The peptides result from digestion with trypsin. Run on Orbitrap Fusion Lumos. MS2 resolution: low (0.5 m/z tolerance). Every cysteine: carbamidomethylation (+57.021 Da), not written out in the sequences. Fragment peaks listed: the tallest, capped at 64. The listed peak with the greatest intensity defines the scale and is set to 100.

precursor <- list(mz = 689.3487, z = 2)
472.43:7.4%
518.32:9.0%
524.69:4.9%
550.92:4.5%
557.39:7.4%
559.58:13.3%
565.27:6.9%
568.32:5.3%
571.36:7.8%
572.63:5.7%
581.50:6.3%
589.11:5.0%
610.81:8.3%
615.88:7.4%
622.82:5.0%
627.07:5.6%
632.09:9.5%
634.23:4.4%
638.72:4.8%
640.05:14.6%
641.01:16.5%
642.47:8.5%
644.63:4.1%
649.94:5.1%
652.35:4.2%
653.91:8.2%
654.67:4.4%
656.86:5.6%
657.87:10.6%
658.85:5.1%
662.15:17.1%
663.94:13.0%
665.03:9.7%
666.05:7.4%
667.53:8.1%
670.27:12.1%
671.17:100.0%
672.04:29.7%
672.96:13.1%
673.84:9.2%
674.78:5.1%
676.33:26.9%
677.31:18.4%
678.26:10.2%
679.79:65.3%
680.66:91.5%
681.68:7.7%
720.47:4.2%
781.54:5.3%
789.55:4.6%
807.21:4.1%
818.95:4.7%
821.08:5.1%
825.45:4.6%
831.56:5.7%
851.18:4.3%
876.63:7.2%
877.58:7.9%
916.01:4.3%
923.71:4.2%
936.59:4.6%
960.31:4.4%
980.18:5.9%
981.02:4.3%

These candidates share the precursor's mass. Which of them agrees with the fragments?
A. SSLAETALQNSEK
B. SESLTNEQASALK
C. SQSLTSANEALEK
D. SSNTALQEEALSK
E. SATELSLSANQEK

E, peptide SATELSLSANQEK.

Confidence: 95%
What each peak is: 518.32 -> y4 | 676.33 -> y6 | 680.66 -> prec-H2O^2+